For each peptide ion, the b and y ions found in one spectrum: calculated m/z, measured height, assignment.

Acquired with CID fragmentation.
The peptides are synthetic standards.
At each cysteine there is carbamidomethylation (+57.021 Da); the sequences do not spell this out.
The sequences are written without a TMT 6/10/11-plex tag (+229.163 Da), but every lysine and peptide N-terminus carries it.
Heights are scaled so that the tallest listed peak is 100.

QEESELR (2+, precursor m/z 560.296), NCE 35
175.1190=11 <y1>
288.2030=79 <y2>
317.1638=1 <y5++>
358.2288=8 <b1>
381.6851=2 <y6++>
417.2456=3 <y3>
487.2714=26 <b2>
504.2776=43 <y4>
616.3140=28 <b3>
633.3203=11 <y5>
703.3460=7 <b4>
762.3629=10 <y6>
832.3886=100 <b5>
945.4727=18 <b6>

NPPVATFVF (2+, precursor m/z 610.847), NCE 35
265.1547=33 <y2>
344.2131=17 <b1>
412.2231=11 <y3>
513.2708=11 <y4>
538.3187=56 <b3>
584.3079=22 <y5>
637.3871=22 <b4>
708.4242=17 <b5>
809.4719=33 <b6>
877.4818=17 <y8>
956.5403=100 <b7>
1055.6086=6 <b8>

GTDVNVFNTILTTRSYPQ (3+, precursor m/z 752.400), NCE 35
244.1292=8 <y2>
407.1925=2 <y3>
647.3435=1 <y11++>
650.3256=1 <y5>
716.3776=1 <b5>
720.8777=4 <y12++>
852.4210=2 <y7>
881.4885=5 <b14++>
925.0045=9 <b15++>
965.5051=2 <y8>
1006.5361=100 <b16++>
1055.0625=1 <b17++>